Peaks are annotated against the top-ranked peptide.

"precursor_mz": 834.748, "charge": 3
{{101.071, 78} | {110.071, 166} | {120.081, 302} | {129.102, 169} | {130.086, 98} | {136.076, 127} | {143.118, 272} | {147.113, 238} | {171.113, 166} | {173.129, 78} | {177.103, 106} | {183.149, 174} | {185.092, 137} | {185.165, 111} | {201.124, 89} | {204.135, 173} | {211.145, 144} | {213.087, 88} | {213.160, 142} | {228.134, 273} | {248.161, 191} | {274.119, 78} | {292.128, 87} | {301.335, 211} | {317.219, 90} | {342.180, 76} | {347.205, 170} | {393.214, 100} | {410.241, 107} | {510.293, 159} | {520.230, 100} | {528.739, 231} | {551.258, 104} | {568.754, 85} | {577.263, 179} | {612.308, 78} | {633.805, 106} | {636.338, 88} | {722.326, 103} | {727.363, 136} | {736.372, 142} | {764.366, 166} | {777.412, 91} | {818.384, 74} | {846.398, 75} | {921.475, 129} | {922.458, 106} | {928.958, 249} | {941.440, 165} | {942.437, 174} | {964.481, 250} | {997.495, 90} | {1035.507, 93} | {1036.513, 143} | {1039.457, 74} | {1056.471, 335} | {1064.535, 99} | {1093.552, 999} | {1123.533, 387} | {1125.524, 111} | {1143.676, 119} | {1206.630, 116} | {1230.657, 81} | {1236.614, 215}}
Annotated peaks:
y1+	147.11
y2+	204.14
y3+	317.22
y6+	636.34
y9+	921.48
y11+	1123.53
y12+	1236.61
b2+	213.09
b6+	612.31
b9+	942.44
b10+	1056.47
b10++	528.74
b11++	577.26
b12++	633.81
y1-H2O+	129.10
y1-NH3+	130.09
y21-NH3++	1093.55
b10-NH3+	1039.46
b10-NH3++	520.23
b11-NH3++	568.75
a2+	185.09
IG-CO internal	143.12
IG internal	171.11
LS-CO internal	173.13
PL-CO internal	183.15
LS internal	201.12
PL internal	211.15
immonium Q	101.07
Top candidate: DPSRVGDSQNPLLSDGDLSTMIGK, probable
Mods: none | Theoretical neutral mass: 2501.2068 Da | Share of listed intensity explained: 51% | Organism: Mus musculus | Order not shown by the fragments: D1-P2, S3-G6, D7-Q9, S14-D15, G16-L18, S19-M21

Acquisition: Origin (species): Mus musculus. Enzyme used for proteolysis: trypsin. Acquired on Q Exactive HF with HCD.